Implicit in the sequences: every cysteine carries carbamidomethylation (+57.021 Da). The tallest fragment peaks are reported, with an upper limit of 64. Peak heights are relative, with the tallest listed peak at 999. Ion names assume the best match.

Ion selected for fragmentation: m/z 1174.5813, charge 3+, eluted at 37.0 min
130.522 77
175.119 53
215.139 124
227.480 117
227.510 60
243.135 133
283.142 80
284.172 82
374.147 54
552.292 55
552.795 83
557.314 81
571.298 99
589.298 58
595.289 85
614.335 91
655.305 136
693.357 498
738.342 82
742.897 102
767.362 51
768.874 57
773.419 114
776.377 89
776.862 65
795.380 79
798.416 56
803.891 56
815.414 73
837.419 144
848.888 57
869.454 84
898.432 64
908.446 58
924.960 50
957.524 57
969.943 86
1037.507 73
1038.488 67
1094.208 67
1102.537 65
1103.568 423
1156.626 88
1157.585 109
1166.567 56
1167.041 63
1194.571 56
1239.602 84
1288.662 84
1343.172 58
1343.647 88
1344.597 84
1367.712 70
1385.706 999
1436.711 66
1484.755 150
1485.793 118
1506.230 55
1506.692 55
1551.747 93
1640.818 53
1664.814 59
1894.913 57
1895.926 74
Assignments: 284.172: y2, 571.298: y4, 798.416: y6, 869.454: y7, 1103.568: y9, 552.292: y9^2, 1288.662: y11, 1385.706: y12, 693.357: y12^2, 1484.755: y13, 742.897: y13^2, 1343.172: y24^2, 243.135: b2, 738.342: b7, 837.419: b8, 908.446: b9, 1037.507: b10, 1436.711: b14, 1551.747: b15, 776.377: b15^2, 1664.814: b16, 969.943: b18^2, 1367.712: y12-H2O, 767.362: b15-H2O^2, 215.139: a2, 283.142: PGQ internal, 374.147: NCV internal, 595.289: PSSSHV internal
Peptide candidates: {"IEPSSSHVAEGQTLDLNCVVPGQPHAQVTWHK": "99%"}
Calculated monoisotopic mass: 3520.7158 Da; Error: +1.8 ppm; Intensity explained: 60%; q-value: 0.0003

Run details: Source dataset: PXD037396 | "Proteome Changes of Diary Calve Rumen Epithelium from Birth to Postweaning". Organism(s): Bos taurus. Sample details: strain: Holstein; material: rumen epithelium. The proteins were cleaved with trypsin. Instrument: Q Exactive HF; fragmentation: HCD.